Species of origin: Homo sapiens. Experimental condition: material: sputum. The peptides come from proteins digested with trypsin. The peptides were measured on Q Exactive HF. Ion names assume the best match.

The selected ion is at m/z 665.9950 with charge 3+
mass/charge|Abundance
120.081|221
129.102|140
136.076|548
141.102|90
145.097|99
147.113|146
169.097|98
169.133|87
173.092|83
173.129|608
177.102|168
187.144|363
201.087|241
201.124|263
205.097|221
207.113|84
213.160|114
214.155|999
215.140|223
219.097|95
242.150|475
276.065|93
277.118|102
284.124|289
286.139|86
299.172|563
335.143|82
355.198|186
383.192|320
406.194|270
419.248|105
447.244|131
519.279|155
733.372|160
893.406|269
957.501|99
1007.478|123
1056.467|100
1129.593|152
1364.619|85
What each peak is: 129.102 y1-H2O, 136.076 imm Y, 147.113 y1, 187.144 a2, 215.140 b2, 406.194 y4, 519.279 y5, 733.372 y7, 893.406 y8, 1056.467 y9, 1364.619 y13-H2O
Candidate: TLQTGLPAGTYC(+57.02)DVISGDK (confidence 90%)
Monoisotopic mass: 1994.9619 Da | Error: +0.6 ppm | Cleavages seen: 7 of 18 | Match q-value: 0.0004